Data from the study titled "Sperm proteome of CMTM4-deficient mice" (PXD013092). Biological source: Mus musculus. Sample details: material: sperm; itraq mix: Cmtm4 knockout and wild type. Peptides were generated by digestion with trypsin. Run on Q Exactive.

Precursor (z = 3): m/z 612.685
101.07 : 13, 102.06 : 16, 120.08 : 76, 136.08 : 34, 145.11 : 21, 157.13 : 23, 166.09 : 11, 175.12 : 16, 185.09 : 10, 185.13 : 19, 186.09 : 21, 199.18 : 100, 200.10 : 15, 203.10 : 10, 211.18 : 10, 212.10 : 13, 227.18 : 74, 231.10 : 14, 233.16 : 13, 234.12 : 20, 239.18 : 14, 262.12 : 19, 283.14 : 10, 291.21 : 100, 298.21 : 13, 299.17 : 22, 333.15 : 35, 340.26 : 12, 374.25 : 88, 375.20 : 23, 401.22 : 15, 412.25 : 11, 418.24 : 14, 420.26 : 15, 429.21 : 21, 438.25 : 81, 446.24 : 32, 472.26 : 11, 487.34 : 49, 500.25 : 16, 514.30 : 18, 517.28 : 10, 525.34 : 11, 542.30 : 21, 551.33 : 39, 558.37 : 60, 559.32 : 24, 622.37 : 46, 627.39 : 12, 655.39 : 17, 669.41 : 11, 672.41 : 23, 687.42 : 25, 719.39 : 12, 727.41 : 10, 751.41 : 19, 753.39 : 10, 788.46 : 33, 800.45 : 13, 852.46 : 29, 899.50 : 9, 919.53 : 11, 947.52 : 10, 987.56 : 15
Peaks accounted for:
  291.21 y(1)
  199.18 a(2)
  374.25 y(2)-CH4SO
  438.25 y(2)
  120.08 Imm-F
  227.18 b(2)
  558.37 y(4)-CH4SO
  487.34 y(3)-CH4SO
  622.37 y(4)
  551.33 y(3)
  333.15 internal ANF
  788.46 y(6)-CH4SO
  446.24 internal LANF
  852.46 y(6)
  687.42 y(5)-CH4SO
  672.41 b(6)
  375.20 internal NFL
  299.17 internal LAN
  145.11 whole tag
  751.41 y(5)
  655.39 b(6)-NH3
  102.06 Imm-E
  987.56 y(8)-CH4SO
  298.21 internal LLA
  101.07 Imm-Q
  340.26 b(3)
  525.34 b(5)
  412.25 internal LLAN
  517.28 y(8)-H2O 2+
Peptide candidates:
1. ILLANFLAQTEALM[Oxidation]K[iTRAQ4plex] [0.99]
Calculated mass: 1835.0348 Da | Matched intensity: 68% | Cleavages seen: 10 of 14 | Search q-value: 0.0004 | Measured neutral mass: 1835.033 Da | Residues whose order the peaks leave open: A4-N5, L7-Q9